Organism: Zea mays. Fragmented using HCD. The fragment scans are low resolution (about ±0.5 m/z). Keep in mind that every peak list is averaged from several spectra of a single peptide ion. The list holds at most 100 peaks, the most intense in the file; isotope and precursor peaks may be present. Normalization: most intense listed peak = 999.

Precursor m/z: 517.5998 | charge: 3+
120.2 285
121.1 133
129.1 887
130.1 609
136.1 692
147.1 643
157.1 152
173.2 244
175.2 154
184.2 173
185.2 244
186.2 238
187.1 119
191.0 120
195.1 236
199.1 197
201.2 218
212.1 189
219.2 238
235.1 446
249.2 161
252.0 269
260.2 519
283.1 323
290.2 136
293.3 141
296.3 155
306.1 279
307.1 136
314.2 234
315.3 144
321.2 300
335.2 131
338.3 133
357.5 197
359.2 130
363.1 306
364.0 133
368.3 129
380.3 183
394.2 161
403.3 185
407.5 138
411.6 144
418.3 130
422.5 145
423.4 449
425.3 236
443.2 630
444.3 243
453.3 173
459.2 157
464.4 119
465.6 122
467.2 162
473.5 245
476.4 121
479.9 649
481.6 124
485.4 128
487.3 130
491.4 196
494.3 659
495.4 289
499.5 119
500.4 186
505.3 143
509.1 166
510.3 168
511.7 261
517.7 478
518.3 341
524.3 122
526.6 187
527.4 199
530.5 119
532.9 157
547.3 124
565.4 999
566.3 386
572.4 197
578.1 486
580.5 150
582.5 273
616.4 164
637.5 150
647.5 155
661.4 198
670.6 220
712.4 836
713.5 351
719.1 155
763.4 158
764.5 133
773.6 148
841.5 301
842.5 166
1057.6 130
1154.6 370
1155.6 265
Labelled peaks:
565.4,y5
129.1,y1-H2O
712.4,y6
136.1,Y immonium
494.3,y4 or b5
479.9,y13(3+)
147.1,y1
260.2,y2
578.1,y10(2+)
423.4,y3
566.3,y5 13C
1154.6,y10
713.5,y6 13C
841.5,y7
120.2,F immonium
1155.6,y10 13C
670.6,y12(2+)
199.1,b4(2+)
212.1,b2
380.3,b4-NH3
184.2,a2
842.5,y7 13C
719.1,y13(2+)
1057.6,y9 or b10
Peptide candidates:
1) NPGKPSEEFAAYIK, probability 99%
Calculated mass: 1549.7777 Da
Intensity explained: 40%
Bonds covered: 9 of 13
Order taken from the database: G3-K4, P5-E7